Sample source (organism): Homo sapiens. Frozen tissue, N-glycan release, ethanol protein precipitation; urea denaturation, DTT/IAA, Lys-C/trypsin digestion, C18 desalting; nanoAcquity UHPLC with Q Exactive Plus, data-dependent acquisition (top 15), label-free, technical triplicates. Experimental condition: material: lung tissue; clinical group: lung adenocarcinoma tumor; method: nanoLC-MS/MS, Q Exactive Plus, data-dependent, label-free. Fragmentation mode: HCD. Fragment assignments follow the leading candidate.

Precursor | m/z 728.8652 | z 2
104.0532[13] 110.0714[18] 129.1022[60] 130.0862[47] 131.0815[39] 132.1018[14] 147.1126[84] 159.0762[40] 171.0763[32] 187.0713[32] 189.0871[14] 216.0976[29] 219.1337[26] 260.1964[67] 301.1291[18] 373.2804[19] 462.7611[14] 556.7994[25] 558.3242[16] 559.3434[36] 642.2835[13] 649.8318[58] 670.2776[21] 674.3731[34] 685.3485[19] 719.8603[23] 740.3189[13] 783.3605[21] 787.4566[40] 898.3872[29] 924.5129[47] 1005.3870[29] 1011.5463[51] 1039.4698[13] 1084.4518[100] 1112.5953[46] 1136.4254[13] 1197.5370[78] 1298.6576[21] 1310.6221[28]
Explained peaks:
| m/z | ion |
|---|---|
| 147.11 | y1+ +K |
| 260.20 | y2+ +L |
| 373.28 | y3+ +I |
| 559.34 | y5+ +GE |
| 674.37 | y6+ +D |
| 787.46 | y7+ +L |
| 924.51 | y8+ +H |
| 462.76 | y8++ |
| 1011.55 | y9+ +S |
| 1112.60 | y10+ +T |
| 556.80 | y10++ |
| 1298.66 | y12+ +GE |
| 649.83 | y12++ |
| 685.35 | y13++ +A |
| 159.08 | b2+ +SA |
| 216.10 | b3+ +G |
| 670.28 | b7+ |
| 783.36 | b8+ +L |
| 898.39 | b9+ +D |
| 1084.45 | b11+ +GE |
| 1197.54 | b12+ +I |
| 1310.62 | b13+ +L |
| 129.10 | y1-H2O+ |
| 130.09 | y1-NH3+ |
| 131.08 | a2+ |
| 642.28 | a7+ |
| 719.86 | p-H2O++ |
| 171.08 | internal TS-H2O |
| 187.07 | internal GE |
| 189.09 | internal TS |
| 110.07 | H immonium |
Top candidate: SAGETSHLDGEILK
Probability correct: 99%
Alternatives: none
Monoisotopic mass: 1455.7205 Da | Mass error: -3.2 ppm | Organism: Homo sapiens | Measured neutral mass: 1455.716 Da